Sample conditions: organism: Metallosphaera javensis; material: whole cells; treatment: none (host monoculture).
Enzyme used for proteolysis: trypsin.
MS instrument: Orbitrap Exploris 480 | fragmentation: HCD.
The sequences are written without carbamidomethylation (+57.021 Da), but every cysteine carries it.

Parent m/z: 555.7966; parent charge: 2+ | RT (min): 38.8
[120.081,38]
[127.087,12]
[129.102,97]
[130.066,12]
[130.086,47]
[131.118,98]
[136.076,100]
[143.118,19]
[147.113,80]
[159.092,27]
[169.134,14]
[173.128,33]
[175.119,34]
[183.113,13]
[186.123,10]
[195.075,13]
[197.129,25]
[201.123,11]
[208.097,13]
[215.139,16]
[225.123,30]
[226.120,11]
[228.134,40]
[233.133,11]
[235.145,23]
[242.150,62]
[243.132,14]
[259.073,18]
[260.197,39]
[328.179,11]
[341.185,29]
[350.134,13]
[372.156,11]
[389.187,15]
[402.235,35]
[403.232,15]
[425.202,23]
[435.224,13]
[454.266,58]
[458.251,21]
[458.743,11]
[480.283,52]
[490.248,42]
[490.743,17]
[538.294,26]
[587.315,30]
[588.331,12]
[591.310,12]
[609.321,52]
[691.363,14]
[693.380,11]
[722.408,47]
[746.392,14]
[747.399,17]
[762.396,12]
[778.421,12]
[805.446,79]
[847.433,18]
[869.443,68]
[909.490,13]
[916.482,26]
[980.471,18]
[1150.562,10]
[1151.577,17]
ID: LQM(+15.99)IEGYLK
Confidence: high
Modified residues: oxidation on M3; Chemical formula: C50H83N11O15S; Monoisotopic mass: 1109.5791 Da; Error: -0.4 ppm; Intensity explained: 49%; Cleavages seen: 6 of 8; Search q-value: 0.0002
Fragment annotation: 129.102 [y(1)-H2O]; 130.086 [y(1)-NH3]; 136.076 [Y immonium]; 147.113 [y(1)]; 225.123 [b(2)-NH3]; 242.150 [b(2)]; 260.197 [y(2)]; 350.134 [EGY internal]; 372.156 [b(3)-NH3]; 389.187 [b(3)]; 435.224 [y(7)^2]; 480.283 [y(4)]; 490.248 [y(8)-H2O^2]; 490.743 [y(8)-NH3^2]; 591.310 [y(5)-H2O]; 609.321 [y(5)]; 722.408 [y(6)]; 805.446 [y(7)-CH4SO]; 869.443 [y(7)]; 980.471 [y(8)-NH3]